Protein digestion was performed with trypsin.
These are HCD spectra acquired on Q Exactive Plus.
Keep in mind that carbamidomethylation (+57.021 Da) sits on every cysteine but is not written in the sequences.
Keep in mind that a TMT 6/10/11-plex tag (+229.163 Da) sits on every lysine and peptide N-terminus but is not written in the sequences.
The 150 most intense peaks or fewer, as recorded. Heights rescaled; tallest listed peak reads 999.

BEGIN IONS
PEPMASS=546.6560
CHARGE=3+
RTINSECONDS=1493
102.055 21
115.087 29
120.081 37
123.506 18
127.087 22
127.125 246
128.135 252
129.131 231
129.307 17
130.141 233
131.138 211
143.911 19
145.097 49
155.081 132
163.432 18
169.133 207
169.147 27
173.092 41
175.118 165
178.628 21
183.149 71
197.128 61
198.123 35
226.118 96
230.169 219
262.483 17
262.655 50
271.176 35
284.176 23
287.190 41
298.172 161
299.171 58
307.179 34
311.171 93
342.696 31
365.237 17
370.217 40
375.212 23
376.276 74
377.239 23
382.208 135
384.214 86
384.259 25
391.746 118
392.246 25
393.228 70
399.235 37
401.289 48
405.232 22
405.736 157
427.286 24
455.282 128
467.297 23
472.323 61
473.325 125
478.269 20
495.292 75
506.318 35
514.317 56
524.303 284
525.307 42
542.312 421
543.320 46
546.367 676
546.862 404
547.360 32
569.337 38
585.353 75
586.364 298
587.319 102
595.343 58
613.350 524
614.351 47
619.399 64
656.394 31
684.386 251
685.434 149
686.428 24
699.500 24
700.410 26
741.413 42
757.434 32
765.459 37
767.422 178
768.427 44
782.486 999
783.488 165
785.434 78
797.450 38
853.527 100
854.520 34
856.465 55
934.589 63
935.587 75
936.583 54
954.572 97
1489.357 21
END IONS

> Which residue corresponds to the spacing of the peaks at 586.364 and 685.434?
The separation is 99.070, consistent with valine (V) at residue mass 99.068.

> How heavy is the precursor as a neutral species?
Applying (m/z − 1.00728) × 3 yields 1636.946 Da.

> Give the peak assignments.
175.118 [y1], 401.289 [y3], 472.323 [y4], 586.364 [y5], 685.434 [y6], 782.486 [y7], 391.746 [y7^2], 853.527 [y8], 954.572 [y9], 287.190 [b1], 455.282 [b3], 542.312 [b4], 613.350 [b5], 684.386 [b6], 785.434 [b7], 856.465 [b8], 271.176 [y2-NH3], 384.259 [y3-NH3], 569.337 [y5-NH3], 765.459 [y7-NH3], 524.303 [b4-H2O], 595.343 [b5-H2O], 767.422 [b7-H2O], 427.286 [a3], 514.317 [a4], 585.353 [a5], 656.394 [a6], 757.434 [a7], 145.097 [internal AT-CO], 155.081 [internal AT-H2O], 169.133 [internal PV-CO], 173.092 [internal AT], 197.128 [internal PV], 299.171 [internal NAL], 311.171 [internal PVN], 382.208 [internal APVN], 495.292 [internal PVNAL], 230.169 [whole tag], 127.125 [tag reporter], 128.135 [tag reporter], 129.131 [tag reporter], 130.141 [tag reporter], 131.138 [tag reporter], 392.246 [y7^2 isotope], 525.307 [b4-H2O isotope], 543.320 [b4 isotope], 614.351 [b5 isotope], 768.427 [b7-H2O isotope], 783.488 [y7 isotope]

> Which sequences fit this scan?
1. GPASAATAPVNALIR	0.99

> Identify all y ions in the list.
y1, y3, y4, y5, y6, y7, y8 and y9.

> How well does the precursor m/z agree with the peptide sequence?
The deviation from the calculated m/z of 546.6561 is -0.1 ppm.